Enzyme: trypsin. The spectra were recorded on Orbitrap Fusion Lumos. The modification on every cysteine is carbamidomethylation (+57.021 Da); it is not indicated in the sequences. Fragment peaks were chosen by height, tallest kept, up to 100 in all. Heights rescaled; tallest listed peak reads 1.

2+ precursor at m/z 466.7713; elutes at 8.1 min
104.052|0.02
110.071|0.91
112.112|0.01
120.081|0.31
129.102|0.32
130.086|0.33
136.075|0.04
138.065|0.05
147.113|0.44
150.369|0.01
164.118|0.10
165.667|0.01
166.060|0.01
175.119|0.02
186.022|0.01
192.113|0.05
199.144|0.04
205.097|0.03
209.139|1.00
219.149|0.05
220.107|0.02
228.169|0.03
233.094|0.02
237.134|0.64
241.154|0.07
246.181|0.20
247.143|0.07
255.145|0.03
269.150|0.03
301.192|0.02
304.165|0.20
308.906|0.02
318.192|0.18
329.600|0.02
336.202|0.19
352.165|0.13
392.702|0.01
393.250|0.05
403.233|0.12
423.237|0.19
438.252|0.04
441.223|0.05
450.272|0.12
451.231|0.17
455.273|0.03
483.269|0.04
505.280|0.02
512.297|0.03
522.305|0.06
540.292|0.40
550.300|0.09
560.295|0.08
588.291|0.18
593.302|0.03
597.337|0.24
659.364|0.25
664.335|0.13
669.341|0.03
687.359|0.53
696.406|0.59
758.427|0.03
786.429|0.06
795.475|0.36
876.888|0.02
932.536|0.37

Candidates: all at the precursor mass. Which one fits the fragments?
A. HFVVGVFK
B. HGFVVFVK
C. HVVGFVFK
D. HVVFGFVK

Candidate D. The b and y ion matches total 7 for A, 8 for B, 9 for C and 13 for D.

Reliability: very high, 99%
Labelled peaks: 110.071 H immonium; 120.081 F immonium; 129.102 y1-H2O; 130.086 y1-NH3; 147.113 y1; 199.144 VV internal; 205.097 FG internal; 209.139 a2; 219.149 VF-CO internal; 228.169 y2-H2O; 237.134 b2; 246.181 y2; 247.143 VF internal; 304.165 VFG internal; 318.192 b3-H2O; 336.202 b3; 352.165 FGF internal; 393.250 y3; 403.233 VVFG internal; 450.272 y4; 451.231 VFGF internal; 455.273 a4; 483.269 b4; 512.297 a5; 540.292 b5; 597.337 y5; 659.364 a6; 687.359 b6; 696.406 y6; 786.429 b7; 795.475 y7; 932.536 precursor